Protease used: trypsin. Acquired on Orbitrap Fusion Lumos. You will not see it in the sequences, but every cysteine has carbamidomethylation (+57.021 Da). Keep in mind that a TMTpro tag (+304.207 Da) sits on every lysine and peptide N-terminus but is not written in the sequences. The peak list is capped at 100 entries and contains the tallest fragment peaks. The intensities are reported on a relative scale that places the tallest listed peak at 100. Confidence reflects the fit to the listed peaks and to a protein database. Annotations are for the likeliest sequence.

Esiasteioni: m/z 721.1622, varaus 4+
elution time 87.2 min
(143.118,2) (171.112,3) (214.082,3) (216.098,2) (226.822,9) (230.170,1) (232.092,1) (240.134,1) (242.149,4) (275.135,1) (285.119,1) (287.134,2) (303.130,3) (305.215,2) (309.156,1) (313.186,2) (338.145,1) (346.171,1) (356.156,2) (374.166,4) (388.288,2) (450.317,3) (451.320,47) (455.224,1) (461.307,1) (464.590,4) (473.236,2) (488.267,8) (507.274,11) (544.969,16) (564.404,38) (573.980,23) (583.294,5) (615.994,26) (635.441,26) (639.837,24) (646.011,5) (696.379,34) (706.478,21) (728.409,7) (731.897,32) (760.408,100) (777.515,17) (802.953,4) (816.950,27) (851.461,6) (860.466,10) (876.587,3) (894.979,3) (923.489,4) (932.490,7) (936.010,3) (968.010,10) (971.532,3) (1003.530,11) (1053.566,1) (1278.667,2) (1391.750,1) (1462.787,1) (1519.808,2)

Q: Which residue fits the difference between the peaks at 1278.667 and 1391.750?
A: Peak-to-peak difference 113.083; matches leucine or isoleucine (L/I), residue mass 113.084.

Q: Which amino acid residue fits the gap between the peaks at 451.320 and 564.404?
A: The match is leucine or isoleucine (L/I): gap 113.084, residue mass 113.084.

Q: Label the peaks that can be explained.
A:
- int(GI-CO), 143.118
- int(GI), 171.112
- int(SSG-H2O), 214.082
- int(SGA), 216.098
- int(SSG), 232.092
- int(LAG), 242.149
- int(SGAA), 287.134
- int(SSGA), 303.130
- intact tag, 305.215
- int(AAVA), 313.186
- y1, 451.320
- y2, 564.404
- b7²⁺, 583.294
- y3, 635.441
- b8²⁺, 639.837
- b9²⁺, 696.379
- y4, 706.478
- b10²⁺, 731.897
- b11²⁺, 760.408
- y5, 777.515
- b12²⁺, 816.950
- b13-H2O²⁺, 851.461
- b13²⁺, 860.466
- y6, 876.587
- b14-H2O²⁺, 894.979
- b15-H2O²⁺, 923.489
- b15²⁺, 932.490
- b16²⁺, 968.010
- b17²⁺, 1003.530
- b8, 1278.667
- b9, 1391.750
- b10, 1462.787
- b11, 1519.808

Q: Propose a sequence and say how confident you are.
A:
  RLM(ox)EEEGILAGISSGAAVAAALK, 99%

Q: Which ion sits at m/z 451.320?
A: m/z 451.320 is y1: the last residue (K), charge 1+.

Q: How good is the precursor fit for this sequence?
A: Calc. m/z 721.1633, error -1.5 ppm.

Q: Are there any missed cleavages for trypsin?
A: The peptide has 1, after R1.